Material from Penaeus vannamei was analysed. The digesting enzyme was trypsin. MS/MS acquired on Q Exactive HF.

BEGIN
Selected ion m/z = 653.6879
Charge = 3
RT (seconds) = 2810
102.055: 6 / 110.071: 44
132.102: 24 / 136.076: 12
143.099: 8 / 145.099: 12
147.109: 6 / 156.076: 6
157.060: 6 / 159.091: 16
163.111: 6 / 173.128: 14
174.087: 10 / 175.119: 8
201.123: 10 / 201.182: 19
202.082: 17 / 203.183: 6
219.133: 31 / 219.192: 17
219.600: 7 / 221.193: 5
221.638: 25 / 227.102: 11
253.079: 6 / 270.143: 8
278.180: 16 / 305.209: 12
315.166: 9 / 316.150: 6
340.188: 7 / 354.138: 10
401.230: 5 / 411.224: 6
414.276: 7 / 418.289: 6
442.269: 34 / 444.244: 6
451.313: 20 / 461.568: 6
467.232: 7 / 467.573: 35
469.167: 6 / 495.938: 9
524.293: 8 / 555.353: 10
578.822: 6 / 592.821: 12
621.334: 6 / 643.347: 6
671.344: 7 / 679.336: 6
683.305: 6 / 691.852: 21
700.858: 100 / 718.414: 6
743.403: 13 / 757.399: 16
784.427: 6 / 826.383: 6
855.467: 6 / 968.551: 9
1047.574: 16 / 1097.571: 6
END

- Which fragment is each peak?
  132.102 [y1 +L] | 219.133 [y2 +S] | 442.269 [b1 +(itraq8)-H] | 221.638 [b1++] | 555.353 [b2 +L] | 278.180 [b2++] | 718.414 [b3 +Y] | 1047.574 [b6 +TLD] | 524.293 [b6++] | 592.821 [b7++ +H] | 643.347 [b8++ +T] | 700.858 [b9++ +D] | 757.399 [b10++ +I] | 201.123 [y2-H2O] | 315.166 [y3-H2O] | 316.150 [y3-NH3] | 401.230 [b4-H2O++] | 691.852 [b9-H2O++] | 414.276 [a1] | 174.087 [internal NS-CO] | 202.082 [internal NS] | 354.138 [internal DHT] | 469.167 [internal DHTD] | 110.071 [immonium H] | 136.076 [immonium Y] | 305.209 [whole tag]

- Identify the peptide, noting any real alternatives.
  (itraq8)-HLYTLDHTDIINSL (0.99)

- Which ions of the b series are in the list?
  b1, b2, b3, b6, b7, b8, b9 and b10.

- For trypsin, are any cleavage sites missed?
  It has none.

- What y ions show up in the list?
  y1 and y2.

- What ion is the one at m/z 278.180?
  Assignment for m/z 278.180: b2++, i.e. the first 2 residues (HL), charge 2+.